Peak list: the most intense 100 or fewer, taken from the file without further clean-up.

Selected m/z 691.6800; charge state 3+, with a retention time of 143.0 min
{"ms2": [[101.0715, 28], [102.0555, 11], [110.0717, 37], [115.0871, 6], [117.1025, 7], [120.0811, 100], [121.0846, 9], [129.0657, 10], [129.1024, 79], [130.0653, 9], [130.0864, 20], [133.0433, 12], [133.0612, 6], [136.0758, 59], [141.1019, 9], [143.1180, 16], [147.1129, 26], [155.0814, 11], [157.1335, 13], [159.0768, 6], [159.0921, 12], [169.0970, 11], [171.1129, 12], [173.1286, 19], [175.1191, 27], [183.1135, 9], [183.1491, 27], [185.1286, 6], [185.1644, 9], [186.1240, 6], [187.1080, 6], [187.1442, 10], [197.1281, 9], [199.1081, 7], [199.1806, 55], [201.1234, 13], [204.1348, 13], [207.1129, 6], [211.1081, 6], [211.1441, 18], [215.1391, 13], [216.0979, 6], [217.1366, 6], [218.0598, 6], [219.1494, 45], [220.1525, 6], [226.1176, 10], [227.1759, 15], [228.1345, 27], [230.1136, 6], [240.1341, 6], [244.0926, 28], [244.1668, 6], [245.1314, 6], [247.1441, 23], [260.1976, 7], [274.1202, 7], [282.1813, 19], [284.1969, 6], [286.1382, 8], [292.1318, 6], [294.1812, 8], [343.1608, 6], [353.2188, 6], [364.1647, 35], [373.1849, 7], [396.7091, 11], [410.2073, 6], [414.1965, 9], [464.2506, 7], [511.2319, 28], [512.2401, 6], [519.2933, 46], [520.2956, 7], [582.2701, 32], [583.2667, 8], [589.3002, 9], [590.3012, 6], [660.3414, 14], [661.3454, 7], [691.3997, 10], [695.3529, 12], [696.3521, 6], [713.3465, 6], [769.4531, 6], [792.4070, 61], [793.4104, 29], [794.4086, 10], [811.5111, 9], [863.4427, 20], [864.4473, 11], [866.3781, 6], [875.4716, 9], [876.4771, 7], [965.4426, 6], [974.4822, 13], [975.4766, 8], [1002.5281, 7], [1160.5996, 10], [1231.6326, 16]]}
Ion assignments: 147.1129 y1; 204.1348 y2; 364.1647 y3; 511.2319 y4; 582.2701 y5; 695.3529 y6; 792.4070 y7; 396.7091 y7++; 863.4427 y8; 247.1441 b2; 410.2073 b3; 129.1024 y1-H2O; 130.0864 y1-NH3; 186.1240 y2-H2O; 187.1080 y2-NH3; 974.4822 y9-NH3; 965.4426 b10-NH3; 219.1494 a2; 216.0979 AGS internal; 282.1813 APL internal; 292.1318 YAG internal; 353.2188 APLA internal; 101.0715 Imm-Q; 120.0811 Imm-F; 133.0433 Imm-C(cam); 136.0758 Imm-Y; 121.0846 Imm-F iso1; 220.1525 a2 iso1; 512.2401 y4 iso1; 696.3521 y6 iso1; 793.4104 y7 iso1; 794.4086 y7 iso2; 864.4473 y8 iso1
Rank 1: FVYAGSNSGVVQAPLAFC[+57.0215]GK selected as M+1
Certainty: 0.85
Competing matches: none close
Elemental formula: C94H142N24O27S
Calculated monoisotopic mass: 2071.0197 Da
Explained intensity: 49%
Backbone bonds with an ion: 10 of 19
From protein: Semaphorin-4D (SEMA4D, Q92854)
Residues: 486-505
Protein's organism: Homo sapiens
Residues the ladder does not order: F1-V2, A4-Q12

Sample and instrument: This sample is of Homo sapiens origin. Conditions of this sample: material: peripheral blood mononuclear cells; treatment: inflammatory stimulation plus dexamethasone; extract: cytoplasmic proteins. The digest was prepared with trypsin. Note that fragmentation was by HCD.